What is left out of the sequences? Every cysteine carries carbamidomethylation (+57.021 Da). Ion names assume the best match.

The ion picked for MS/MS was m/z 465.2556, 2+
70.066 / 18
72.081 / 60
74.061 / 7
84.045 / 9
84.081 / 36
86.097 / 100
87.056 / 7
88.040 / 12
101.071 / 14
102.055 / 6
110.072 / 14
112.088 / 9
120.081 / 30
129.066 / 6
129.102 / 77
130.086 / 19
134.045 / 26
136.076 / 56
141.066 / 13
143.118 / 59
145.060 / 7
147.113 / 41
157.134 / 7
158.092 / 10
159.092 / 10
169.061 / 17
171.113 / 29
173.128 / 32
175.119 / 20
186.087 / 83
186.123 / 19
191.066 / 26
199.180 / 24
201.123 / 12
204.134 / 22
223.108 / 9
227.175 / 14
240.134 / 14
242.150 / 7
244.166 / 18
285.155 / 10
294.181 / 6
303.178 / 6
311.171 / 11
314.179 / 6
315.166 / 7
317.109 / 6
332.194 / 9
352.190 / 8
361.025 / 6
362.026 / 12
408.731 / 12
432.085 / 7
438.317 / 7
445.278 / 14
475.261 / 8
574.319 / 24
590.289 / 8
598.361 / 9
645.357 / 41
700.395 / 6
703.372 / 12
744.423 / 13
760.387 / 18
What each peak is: {"y1 +K": 147.113, "y2 +G": 204.134, "y3 +Q": 332.194, "y4 +L": 445.278, "y5 +E": 574.319, "y6 +A": 645.357, "y7 +V": 744.423, "b2 +AN": 186.087, "b3 +V": 285.155, "y1-H2O": 129.102, "y1-NH3": 130.086, "y2-H2O": 186.123, "y3-NH3": 315.166, "y6-H2O^2+": 314.179, "b2-NH3": 169.061, "a2": 158.092, "Imm-V": 72.081, "Imm-E-H2O": 84.045, "Imm-K-NH3": 84.081, "Imm-L/I": 86.097, "Imm-N": 87.056, "Imm-Q": 101.071, "Imm-E": 102.055}
Candidates:
  ANVAELQGK: 0.99
Modified residues: none | Elemental formula: C39H68N12O14 | Calculated mass: 928.4978 Da | Precursor error: -1.2 ppm | Explained intensity: 51% | Backbone bonds with an ion: 7 of 8 | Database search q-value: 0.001

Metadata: Protease used: trypsin.